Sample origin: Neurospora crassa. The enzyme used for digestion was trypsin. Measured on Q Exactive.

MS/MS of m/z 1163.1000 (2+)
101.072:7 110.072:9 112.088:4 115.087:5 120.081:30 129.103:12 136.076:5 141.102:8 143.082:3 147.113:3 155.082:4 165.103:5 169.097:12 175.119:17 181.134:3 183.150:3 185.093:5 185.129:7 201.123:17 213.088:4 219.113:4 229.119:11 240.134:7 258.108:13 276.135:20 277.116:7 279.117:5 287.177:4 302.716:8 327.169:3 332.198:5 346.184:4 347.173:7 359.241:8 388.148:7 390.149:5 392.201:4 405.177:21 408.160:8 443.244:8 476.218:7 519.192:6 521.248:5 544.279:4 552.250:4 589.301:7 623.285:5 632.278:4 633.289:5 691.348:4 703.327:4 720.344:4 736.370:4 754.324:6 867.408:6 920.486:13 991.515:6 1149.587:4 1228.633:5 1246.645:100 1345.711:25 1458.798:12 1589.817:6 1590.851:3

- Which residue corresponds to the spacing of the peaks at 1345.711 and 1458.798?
  The gap comes to 113.087. The residue that fits is leucine or isoleucine (L/I), residue mass 113.084.

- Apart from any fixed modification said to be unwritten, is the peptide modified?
  Nope.

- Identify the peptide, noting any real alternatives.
  LAFQEFMIVPSAAPTFSEALR
Confidence: confident

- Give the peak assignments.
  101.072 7 Q immonium
110.072 9 none
112.088 4 R-NH3 immonium
115.087 5 AA-CO internal
120.081 30 F immonium
129.103 12 none
136.076 5 none
141.102 8 AP-CO internal
143.082 3 AA internal
147.113 3 none
155.082 4 none
165.103 5 none
169.097 12 AP internal
175.119 17 y1+
181.134 3 none
183.150 3 none
185.093 5 PS internal
185.129 7 b2+
201.123 17 none
213.088 4 none
219.113 4 AF internal
229.119 11 none
240.134 7 AAP internal
258.108 13 QE internal
276.135 20 FQ internal
277.116 7 none
279.117 5 FM internal
287.177 4 none
302.716 8 none
327.169 3 PSAA internal
332.198 5 b3+
346.184 4 none
347.173 7 AFQ internal
359.241 8 y3+
388.148 7 none
390.149 5 EFM-H2O internal
392.201 4 FMI internal
405.177 21 FQE internal
408.160 8 EFM internal
443.244 8 none
476.218 7 AFQE internal
519.192 6 none
521.248 5 none
544.279 4 none
552.250 4 FQEF internal
589.301 7 b5+
623.285 5 none
632.278 4 none
633.289 5 PTFSEA internal
691.348 4 none
703.327 4 none
720.344 4 none
736.370 4 b6+
754.324 6 none
867.408 6 b7+
920.486 13 y8+
991.515 6 y9+
1149.587 4 y11+
1228.633 5 y12-H2O+
1246.645 100 y12+
1345.711 25 y13+
1458.798 12 y14+
1589.817 6 none
1590.851 3 none